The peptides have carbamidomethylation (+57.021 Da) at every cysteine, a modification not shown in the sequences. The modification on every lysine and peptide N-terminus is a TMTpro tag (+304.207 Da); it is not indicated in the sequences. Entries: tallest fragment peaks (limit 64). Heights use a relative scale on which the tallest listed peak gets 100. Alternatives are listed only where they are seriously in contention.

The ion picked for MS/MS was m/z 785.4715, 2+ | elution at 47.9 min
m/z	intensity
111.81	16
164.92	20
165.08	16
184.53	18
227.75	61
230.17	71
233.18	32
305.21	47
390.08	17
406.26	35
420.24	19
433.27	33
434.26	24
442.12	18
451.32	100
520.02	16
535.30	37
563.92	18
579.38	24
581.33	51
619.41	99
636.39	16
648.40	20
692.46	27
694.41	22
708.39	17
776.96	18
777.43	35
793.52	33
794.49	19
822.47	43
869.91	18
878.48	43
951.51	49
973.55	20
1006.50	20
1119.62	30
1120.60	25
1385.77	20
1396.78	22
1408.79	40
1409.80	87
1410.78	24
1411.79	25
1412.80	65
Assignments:
y1 451.32
tag ion 305.21
b5 878.48
b2 535.30
b4 777.43
b1 406.26
y4 793.52
b7 1119.62
y3 692.46
y2 579.38
b6-H2O 973.55
b3 648.40
precursor-NH3(2+) 776.96
Ranking:
1. TELETLQK, 0.99
Precursor mass error: +0.9 ppm
Matched intensity: 31%
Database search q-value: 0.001
From protein: DnaJ homolog subfamily C member 1 (DNAJC1, Q96KC8)
Residues: 267-274
Protein's organism: Homo sapiens
Measured neutral mass: 1568.928 Da

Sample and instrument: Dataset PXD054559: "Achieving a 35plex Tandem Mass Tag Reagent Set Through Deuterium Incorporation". The sample material stems from Homo sapiens. Cell lysis in 8 M urea/EPPS, reduction (TCEP), alkylation (iodoacetamide), chloroform-methanol precipitation, Lys-C/trypsin digestion, TMTpro/TMTproD labelling with bridge channel, pooling, Sep-Pak desalting; Orbitrap Exploris 480 / Eclipse LC-MS/MS. Digestion protease: trypsin. Acquired with HCD fragmentation.